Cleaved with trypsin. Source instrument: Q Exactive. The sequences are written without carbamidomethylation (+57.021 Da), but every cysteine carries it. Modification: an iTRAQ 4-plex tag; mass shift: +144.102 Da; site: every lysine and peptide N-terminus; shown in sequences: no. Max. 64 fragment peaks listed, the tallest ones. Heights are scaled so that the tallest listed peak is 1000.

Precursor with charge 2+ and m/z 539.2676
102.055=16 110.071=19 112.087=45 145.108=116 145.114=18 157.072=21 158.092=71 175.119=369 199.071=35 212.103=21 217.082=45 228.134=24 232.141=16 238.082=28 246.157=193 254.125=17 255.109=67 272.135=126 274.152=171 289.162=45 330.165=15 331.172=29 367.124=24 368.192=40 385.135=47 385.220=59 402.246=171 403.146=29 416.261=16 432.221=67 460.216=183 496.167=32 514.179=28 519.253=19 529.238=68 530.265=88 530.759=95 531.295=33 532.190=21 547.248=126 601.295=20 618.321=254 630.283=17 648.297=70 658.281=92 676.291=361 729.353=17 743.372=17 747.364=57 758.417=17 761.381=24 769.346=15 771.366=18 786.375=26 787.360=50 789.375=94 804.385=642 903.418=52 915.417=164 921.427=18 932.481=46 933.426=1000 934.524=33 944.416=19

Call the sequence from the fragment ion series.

Precursor record: m/z 539.2676 | charge 2+ | neutral mass 1076.521 Da.

Reading from the C-terminal end, the y series starts at water plus a proton (19.018):
y1 175.119: +156.101 = R
y2 289.162: +114.043 = N
y3 402.246: +113.084 = L/I
y5 618.321: +216.075 = tentatively D + T, or E + S, order unknown
y6 747.364: +129.043 = E
y7 804.385: +57.021 = G
Interval from the last y ion to the full peptide (MH+): 273.14 = E with the terminal +144.10

b-ion ladder, read starting at the N-terminus, from a single proton (1.007):
b1 274.152: +273.145 = E with the terminal +144.10
b2 331.172: +57.020 = G
b3 460.216: +129.044 = E
b4 547.248: +87.032 = S
b5 676.291: +129.043 = E
b6 789.375: +113.084 = L/I
b7 903.418: +114.043 = N
Remainder from the last b ion to MH+ minus water: 156.10 = R

Calculated mass 1076.522 Da; matched peptide EGESELNR. Note that the steps do not separate L from I.

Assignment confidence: 0.99
Peak assignments: 102.055 E immonium, 112.087 R-NH3 immonium, 145.108 cleaved tag, 158.092 y1-NH3, 175.119 y1, 199.071 int ES-H2O, 217.082 int ES, 228.134 int LN, 246.157 a1, 272.135 y2-NH3, 274.152 b1, 289.162 y2, 330.165 int SEL, 331.172 b2, 385.220 y3-NH3, 402.246 y3, 403.146 int GESE, 432.221 a3, 460.216 b3, 519.253 a4, 529.238 b4-H2O, 530.265 precursor-H2O++, 530.759 precursor-NH3++, 547.248 b4, 601.295 y5-NH3, 618.321 y5, 648.297 a5, 658.281 b5-H2O, 676.291 b5, 729.353 y6-H2O, 747.364 y6, 761.381 a6, 771.366 b6-H2O, 786.375 y7-H2O, 787.360 y7-NH3, 789.375 b6, 804.385 y7, 903.418 b7